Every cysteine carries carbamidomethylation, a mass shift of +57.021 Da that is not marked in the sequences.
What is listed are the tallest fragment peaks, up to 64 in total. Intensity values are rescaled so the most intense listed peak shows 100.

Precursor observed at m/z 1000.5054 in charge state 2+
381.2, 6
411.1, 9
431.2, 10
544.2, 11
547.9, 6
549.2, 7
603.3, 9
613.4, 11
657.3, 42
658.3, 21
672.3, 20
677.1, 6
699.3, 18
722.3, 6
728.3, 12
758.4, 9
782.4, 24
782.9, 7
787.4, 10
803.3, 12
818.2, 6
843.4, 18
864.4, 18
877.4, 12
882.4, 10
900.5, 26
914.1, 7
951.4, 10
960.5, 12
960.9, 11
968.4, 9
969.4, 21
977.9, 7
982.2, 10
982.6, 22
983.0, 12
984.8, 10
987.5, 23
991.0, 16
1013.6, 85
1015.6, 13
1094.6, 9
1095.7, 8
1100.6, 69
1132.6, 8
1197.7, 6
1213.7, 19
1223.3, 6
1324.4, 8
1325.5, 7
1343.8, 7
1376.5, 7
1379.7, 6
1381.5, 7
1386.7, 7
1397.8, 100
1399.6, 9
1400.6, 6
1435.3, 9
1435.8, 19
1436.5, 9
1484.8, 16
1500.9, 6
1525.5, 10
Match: EAIDSSPSLSPLMQLQQR [99%]
Mods: none
Formula: C84H142N24O30S
Precursor error: -4.1 ppm
Backbone bonds with an ion: 9 of 17
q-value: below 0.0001
Protein match: Eukaryotic translation initiation factor 3 subunit E (AB1Y20_020195, A0AB34JUI7)
Taxon: Prymnesium parvum
Precursor neutral mass: 1998.996 Da
Peak labels: [(1397.8, "y12"), (1013.6, "y8"), (1100.6, "y9"), (900.5, "b9 or y16^2"), (987.5, "b10"), (969.4, "b10-H2O"), (672.3, "y5"), (1213.7, "y10"), (699.3, "y12^2"), (1484.8, "y13"), (803.3, "y6"), (544.2, "y4"), (882.4, "b9-H2O"), (431.2, "y3"), (787.4, "b8"), (411.1, "b4-H2O"), (603.3, "b6"), (1197.7, "b12"), (1379.7, "y12-H2O")]

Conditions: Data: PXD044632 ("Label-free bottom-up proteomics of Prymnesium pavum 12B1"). Material from Prymnesium parvum was analysed. Experimental condition: strain: 12B1; material: lyophilized cell pellet; extract: tryptic peptides (urea/SDS lysate). Cleavage enzyme: trypsin. Run on Orbitrap Fusion, fragmented with CID. Fragment masses are of low resolution, good to about 0.5 m/z.